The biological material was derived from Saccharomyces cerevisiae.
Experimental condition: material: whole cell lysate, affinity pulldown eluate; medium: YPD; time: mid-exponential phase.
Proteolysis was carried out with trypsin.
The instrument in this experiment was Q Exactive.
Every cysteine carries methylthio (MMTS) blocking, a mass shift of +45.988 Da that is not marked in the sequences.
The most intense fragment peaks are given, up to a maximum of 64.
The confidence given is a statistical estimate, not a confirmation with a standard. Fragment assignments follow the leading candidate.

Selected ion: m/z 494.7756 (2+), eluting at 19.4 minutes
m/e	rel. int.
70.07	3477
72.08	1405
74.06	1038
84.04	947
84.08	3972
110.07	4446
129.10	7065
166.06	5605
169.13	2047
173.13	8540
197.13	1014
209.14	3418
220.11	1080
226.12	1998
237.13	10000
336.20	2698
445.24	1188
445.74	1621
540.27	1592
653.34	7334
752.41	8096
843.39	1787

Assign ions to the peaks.
540.27 [y4], 653.34 [y5 +L], 752.41 [y6 +V], 445.24 [y7^2 +H], 237.13 [b2 +VH], 336.20 [b3 +V], 209.14 [a2], 72.08 [imm V], 110.07 [imm H]

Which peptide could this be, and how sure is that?
VHVLHNNR - secure

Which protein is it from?
Vacuolar membrane protease (PFF1, P38244), residues 803 to 810.

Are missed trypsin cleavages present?
Missed sites: 0.